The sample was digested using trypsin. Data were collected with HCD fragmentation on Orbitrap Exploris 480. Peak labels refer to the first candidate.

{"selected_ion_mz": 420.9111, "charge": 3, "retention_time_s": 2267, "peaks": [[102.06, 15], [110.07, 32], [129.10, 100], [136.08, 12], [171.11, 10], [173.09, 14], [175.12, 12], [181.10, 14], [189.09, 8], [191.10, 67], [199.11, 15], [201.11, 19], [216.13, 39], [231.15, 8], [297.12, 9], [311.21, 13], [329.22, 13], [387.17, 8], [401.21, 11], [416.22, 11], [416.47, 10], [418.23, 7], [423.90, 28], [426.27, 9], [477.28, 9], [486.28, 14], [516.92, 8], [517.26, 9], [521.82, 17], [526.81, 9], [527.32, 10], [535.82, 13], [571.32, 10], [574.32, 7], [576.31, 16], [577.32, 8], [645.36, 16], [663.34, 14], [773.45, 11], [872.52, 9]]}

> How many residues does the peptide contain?
Length: 13 residues.

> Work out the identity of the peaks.
ion	m/z
y(2)-H2O	173.09
y(2)	191.10
b(2)-NH3	199.11
b(2)	216.13
b(3)-H2O	311.21
b(3)	329.22
int(KPTV)	426.27
b(10)-H2O^2	477.28
b(10)^2	486.28
b(11)-H2O^2	526.81
b(11)^2	535.82
b(6)	574.32
b(7)	645.36
b(8)	773.45

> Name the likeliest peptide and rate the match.
SKLSSAAKPTVTA (confident, 99%)

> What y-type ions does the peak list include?
y2.

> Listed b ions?
b2, b3, b6, b7, b8, b10 and b11.

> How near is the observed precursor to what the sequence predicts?
With a calculated m/z of 420.9101, the error comes to +2.3 ppm.

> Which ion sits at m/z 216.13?
The ion at m/z 216.13 is b(2), corresponding to the first 2 residues (SK), charge 1+.